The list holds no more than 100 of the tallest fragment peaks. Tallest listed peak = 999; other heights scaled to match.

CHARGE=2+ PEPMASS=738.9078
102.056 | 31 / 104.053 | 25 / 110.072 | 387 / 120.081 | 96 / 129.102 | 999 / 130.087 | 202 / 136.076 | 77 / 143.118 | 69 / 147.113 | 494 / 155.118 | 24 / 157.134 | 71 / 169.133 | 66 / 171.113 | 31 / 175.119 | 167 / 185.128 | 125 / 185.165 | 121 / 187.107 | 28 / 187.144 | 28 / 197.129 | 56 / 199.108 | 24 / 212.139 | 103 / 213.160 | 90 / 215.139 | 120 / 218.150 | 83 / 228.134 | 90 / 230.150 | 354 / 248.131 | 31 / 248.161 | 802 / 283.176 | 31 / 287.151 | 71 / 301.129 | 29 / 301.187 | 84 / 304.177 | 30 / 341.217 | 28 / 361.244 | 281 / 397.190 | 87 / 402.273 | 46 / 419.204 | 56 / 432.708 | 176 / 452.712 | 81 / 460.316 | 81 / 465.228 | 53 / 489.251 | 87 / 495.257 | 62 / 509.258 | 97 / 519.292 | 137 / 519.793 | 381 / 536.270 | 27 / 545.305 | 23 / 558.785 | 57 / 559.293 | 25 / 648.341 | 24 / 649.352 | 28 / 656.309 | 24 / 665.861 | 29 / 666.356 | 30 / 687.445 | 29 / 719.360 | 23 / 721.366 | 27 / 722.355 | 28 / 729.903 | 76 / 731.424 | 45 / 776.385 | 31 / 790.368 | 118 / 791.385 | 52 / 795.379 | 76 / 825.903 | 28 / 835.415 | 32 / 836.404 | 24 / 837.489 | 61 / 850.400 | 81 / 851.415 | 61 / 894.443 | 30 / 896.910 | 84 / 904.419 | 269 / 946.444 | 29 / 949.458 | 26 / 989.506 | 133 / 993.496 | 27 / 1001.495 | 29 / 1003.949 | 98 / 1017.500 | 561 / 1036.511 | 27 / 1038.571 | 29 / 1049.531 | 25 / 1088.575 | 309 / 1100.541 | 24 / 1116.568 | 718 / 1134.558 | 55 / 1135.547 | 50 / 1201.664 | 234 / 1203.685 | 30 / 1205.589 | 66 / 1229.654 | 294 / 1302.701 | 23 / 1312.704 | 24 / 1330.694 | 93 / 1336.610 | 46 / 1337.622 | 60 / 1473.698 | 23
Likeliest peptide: FRDELEGGLVITK
Certainty: 99%
Runners-up: none
PTMs: none | Elemental formula: C66H109N17O21 | Precursor mass error: +1.8 ppm | Taxon: Frankia alni | Precursor neutral mass: 1475.801 Da | Stretches of unproven order: F1-R2, E4-E6
Marked peaks:
y1+ 147.113
y2+ 248.161
y3+ 361.244
y4+ 460.316
y7+ 687.445
b2+ 304.177
b3+ 419.204
b6+ 790.368
b8+ 904.419
b8++ 452.712
b9+ 1017.500
b9++ 509.258
b10+ 1116.568
b10++ 558.785
b11+ 1229.654
b12+ 1330.694
b12++ 665.861
y1-H2O+ 129.102
y1-NH3+ 130.087
y2-H2O+ 230.150
b2-NH3+ 287.151
b12-H2O+ 1312.704
a9+ 989.506
a10+ 1088.575
a11+ 1201.664
a12+ 1302.701
precursor-H2O++ 729.903
int GL-CO 143.118
int GL 171.113
int LV-CO 185.165
int IT-CO 187.144
int IT-H2O 197.129
int LV 213.160
int IT 215.139
int GGL 228.134
imm E 102.056
imm F 120.081

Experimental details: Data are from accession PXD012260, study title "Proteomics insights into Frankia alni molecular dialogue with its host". Derived from Frankia alni ACN14a. Sample conditions: strain: ACN14a. Protease: trypsin. Source instrument: Q Exactive.